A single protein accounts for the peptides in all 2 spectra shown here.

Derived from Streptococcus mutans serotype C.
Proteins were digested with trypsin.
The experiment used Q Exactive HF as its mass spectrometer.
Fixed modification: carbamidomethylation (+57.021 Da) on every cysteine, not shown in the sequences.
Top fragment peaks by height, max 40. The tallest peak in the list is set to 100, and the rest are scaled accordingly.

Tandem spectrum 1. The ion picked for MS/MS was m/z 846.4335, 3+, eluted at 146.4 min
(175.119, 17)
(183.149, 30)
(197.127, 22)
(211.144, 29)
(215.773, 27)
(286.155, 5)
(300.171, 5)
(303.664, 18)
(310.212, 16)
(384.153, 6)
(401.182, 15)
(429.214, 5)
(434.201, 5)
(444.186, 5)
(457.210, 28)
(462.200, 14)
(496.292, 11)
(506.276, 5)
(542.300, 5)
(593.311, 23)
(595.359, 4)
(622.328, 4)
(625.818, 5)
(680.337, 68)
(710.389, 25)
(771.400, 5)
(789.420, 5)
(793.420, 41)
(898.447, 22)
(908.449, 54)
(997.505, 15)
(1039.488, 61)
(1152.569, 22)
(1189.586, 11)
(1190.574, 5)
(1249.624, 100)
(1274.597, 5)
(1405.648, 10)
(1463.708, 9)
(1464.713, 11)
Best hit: AGTSYPVIWVDVPLMDISSSMIR 99%
Labelled peaks:
(175.119, 17) y1
(183.149, 30) PL-CO internal
(197.127, 22) PV internal
(211.144, 29) PL internal
(215.773, 27) ?
(286.155, 5) WV internal
(300.171, 5) IW internal
(303.664, 18) ?
(310.212, 16) PVI internal
(384.153, 6) ?
(401.182, 15) WVD internal
(429.214, 5) ?
(434.201, 5) ?
(444.186, 5) ?
(457.210, 28) PLMD internal
(462.200, 14) b5-H2O
(496.292, 11) PVIW internal
(506.276, 5) y4
(542.300, 5) ?
(593.311, 23) y5
(595.359, 4) PVIWV internal
(622.328, 4) ?
(625.818, 5) ?
(680.337, 68) y6
(710.389, 25) PVIWVD internal
(771.400, 5) b8-H2O
(789.420, 5) b8
(793.420, 41) y7
(898.447, 22) ?
(908.449, 54) y8
(997.505, 15) ?
(1039.488, 61) y9
(1152.569, 22) y10
(1189.586, 11) b11
(1190.574, 5) ?
(1249.624, 100) y11
(1274.597, 5) ?
(1405.648, 10) ?
(1463.708, 9) y13
(1464.713, 11) y13 13C

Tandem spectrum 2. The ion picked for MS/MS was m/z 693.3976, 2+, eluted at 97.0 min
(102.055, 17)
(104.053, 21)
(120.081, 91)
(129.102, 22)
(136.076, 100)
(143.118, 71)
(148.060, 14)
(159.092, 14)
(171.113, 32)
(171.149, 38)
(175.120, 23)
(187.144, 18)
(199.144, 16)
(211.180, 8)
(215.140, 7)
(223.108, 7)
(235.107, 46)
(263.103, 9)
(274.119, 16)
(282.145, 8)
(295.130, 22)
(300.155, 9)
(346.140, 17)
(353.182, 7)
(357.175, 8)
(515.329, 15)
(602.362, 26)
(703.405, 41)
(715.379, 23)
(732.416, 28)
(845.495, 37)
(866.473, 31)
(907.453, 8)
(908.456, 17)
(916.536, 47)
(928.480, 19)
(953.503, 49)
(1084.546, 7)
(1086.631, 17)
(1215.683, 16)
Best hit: GIEGLAIETIELK 99%
Labelled peaks:
(102.055, 17) E immonium
(104.053, 21) ?
(120.081, 91) ?
(129.102, 22) y1-H2O
(136.076, 100) ?
(143.118, 71) a2
(148.060, 14) ?
(159.092, 14) ?
(171.113, 32) b2
(171.149, 38) ?
(175.120, 23) ?
(187.144, 18) ?
(199.144, 16) ?
(211.180, 8) ?
(215.140, 7) ?
(223.108, 7) ?
(235.107, 46) ?
(263.103, 9) ?
(274.119, 16) ?
(282.145, 8) b3-H2O
(295.130, 22) ?
(300.155, 9) b3
(346.140, 17) ?
(353.182, 7) ?
(357.175, 8) b4
(515.329, 15) ?
(602.362, 26) ?
(703.405, 41) ?
(715.379, 23) y6-NH3
(732.416, 28) y6
(845.495, 37) y7
(866.473, 31) ?
(907.453, 8) ?
(908.456, 17) ?
(916.536, 47) y8
(928.480, 19) ?
(953.503, 49) ?
(1084.546, 7) ?
(1086.631, 17) y10
(1215.683, 16) y11
Looks chimeric with: VVSWYDNEMSYTSQLVR, 3+, precursor 692.99. Ions: y1 175.120, b2 199.144, y4 515.329, y5 602.362, y6 703.405, y7 866.473, y8 953.503, y9 1084.546

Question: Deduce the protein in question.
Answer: Probable nicotinate-nucleotide adenylyltransferase (nadD, Q8DSI6).

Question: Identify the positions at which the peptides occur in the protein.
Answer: GIEGLAIETIELK (88-100), AGTSYPVIWVDVPLMDISSSMIR (160-182).

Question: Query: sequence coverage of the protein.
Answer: 36 of 210 residues, which is 17%.